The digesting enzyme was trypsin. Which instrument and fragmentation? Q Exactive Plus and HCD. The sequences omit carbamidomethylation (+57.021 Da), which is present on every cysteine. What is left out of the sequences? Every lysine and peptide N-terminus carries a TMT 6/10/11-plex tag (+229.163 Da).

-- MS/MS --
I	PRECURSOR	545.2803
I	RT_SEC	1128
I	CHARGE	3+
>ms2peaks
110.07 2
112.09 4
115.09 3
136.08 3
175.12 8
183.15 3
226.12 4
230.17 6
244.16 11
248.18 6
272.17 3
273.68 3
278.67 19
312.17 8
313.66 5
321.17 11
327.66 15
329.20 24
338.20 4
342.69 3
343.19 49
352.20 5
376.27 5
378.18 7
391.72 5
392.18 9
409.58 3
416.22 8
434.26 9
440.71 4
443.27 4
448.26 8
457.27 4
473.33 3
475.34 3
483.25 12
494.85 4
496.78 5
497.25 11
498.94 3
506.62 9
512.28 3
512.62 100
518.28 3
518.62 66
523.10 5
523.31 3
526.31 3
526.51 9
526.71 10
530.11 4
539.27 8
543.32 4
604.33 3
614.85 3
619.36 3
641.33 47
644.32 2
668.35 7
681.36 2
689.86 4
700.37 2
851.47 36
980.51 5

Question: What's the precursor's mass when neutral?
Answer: Subtract 1.00728 from the m/z and multiply the result by 3: 1632.819 Da.

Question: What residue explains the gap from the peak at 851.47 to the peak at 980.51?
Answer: Gap of 129.04 observed, consistent with residue mass 129.04 for glutamate (E).

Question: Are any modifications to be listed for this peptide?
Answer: Yes, the peptide is modified: phosphorylation on S3.

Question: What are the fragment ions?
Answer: 175.12 is y1, 329.20 is y3, 416.22 is y4, 641.33 is y6, 321.17 is y6^2, 851.47 is y8, 980.51 is y9, 244.16 is b2^2, 327.66 is b3^2, 392.18 is b4^2, 440.71 is b5^2, 497.25 is b6^2, 312.17 is y3-17, 278.67 is b3-98^2, 343.19 is b4-98^2, 391.72 is b5-98^2, 448.26 is b6-98^2, 604.33 is b9-98^2, 644.32 is b9-18^2, 681.36 is b11-98^2, 512.62 is parent-98^3, 539.27 is parent-18^3, 226.12 is PQ internal, 112.09 is immonium R-17, 230.17 is whole tag

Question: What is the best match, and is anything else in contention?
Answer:
- TRS[Phospho]EPLPQSPGR, fairly high

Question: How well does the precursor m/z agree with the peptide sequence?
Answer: By calculation the m/z is 545.2802, which means an error of +0.2 ppm.

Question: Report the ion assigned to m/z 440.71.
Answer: The ion b5^2 gives the peak at m/z 440.71; it corresponds to the first 5 residues (TRSEP), charge 2+.